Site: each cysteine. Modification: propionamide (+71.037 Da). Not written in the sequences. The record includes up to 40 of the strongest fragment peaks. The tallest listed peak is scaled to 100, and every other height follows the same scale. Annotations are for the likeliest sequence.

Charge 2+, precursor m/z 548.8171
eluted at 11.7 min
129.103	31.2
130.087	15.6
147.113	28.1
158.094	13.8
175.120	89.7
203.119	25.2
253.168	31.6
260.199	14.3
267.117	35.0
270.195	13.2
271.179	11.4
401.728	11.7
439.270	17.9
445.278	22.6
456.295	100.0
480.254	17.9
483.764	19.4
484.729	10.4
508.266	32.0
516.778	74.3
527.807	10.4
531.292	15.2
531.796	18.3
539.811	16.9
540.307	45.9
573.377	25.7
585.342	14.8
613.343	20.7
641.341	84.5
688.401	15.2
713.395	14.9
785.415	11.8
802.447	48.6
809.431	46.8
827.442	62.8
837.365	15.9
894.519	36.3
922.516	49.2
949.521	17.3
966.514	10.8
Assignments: 175.120 y1 +R, 456.295 y4 +PAL, 585.342 y5 +E, 713.395 y6 +Q, 827.442 y7 +N, 270.195 b2 +LR, 641.341 b5 +NQE, 809.431 b7 +PA, 922.516 b8 +L, 158.094 y1-NH3, 271.179 y2-NH3, 439.270 y4-NH3, 966.514 y8-NH3, 483.764 y8-NH3++, 253.168 b2-NH3, 613.343 a5, 894.519 a8, 539.811 precursor-H2O++, 540.307 precursor-NH3++
Sequences that fit:
1) LRNQEPALR - confident, 99%
Modified residues: none
Elemental formula: C46H81N17O14
Bond coverage: 6 of 8
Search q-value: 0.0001
From protein: Maltodextrin phosphorylase (SAMN02745219_00188, A0A1M6AL29)
Residues: 474-482
Precursor neutral mass: 1095.620 Da
Residues whose order the peaks leave open: L1-R2, P6-A7

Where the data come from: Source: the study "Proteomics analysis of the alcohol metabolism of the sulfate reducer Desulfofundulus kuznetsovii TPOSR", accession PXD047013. The sample was sourced from Desulfofundulus sp. TPOSR. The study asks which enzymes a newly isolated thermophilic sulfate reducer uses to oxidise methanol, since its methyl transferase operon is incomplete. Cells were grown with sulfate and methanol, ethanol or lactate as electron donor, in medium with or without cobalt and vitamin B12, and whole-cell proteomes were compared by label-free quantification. The protease here was trypsin. The mass spectrometer used was Orbitrap Exploris 480, with HCD as the fragmentation method.